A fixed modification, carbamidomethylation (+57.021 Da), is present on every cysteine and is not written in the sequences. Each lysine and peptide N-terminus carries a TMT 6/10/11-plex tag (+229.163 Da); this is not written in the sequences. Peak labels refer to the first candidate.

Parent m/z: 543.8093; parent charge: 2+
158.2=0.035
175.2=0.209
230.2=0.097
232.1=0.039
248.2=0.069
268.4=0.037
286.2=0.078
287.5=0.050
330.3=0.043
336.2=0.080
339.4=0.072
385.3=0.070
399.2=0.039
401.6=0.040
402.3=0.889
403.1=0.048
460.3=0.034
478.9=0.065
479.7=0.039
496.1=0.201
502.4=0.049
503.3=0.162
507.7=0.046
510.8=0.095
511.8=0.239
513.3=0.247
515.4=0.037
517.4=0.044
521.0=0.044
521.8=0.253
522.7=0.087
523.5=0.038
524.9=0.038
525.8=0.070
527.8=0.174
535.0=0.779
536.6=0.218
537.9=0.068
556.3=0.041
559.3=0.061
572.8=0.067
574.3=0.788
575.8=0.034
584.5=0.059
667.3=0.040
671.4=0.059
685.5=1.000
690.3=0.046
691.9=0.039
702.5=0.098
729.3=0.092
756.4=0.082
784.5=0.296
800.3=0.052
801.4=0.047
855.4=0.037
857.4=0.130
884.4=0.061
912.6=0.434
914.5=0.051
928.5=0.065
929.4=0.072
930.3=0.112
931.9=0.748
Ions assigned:
  175.2 y1
  513.3 y4
  584.5 y5
  685.5 y6
  402.3 b2
  503.3 b3
  574.3 b4
  671.4 b5
  784.5 b6
  912.6 b7
  158.2 y1-NH3
  286.2 y2-NH3
  399.2 y3-NH3
  667.3 y6-H2O
  556.3 b4-H2O
  535.0 p-H2O++
  403.1 b2 iso1
Top hit: GDTAPLQR [99%]
Monoisotopic mass: 1085.6032 Da | Mass error: +0.8 ppm | Backbone bonds with an ion: 6 of 7 | From protein: AAA ATPase midasin (PAPYR_4090, A0ABQ8UKG5) | Species: Paratrimastix pyriformis

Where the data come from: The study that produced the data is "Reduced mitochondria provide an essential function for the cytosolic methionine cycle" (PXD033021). Source species: Paratrimastix pyriformis. Recorded for this sample: material: cells; tmt channels: differential centrifugation subcellular fractions (LOPIT). Protease for the digest: trypsin. The measurements used Orbitrap Fusion as the mass spectrometer and CID for fragmentation. Expect fragment mass errors of up to 0.5 m/z.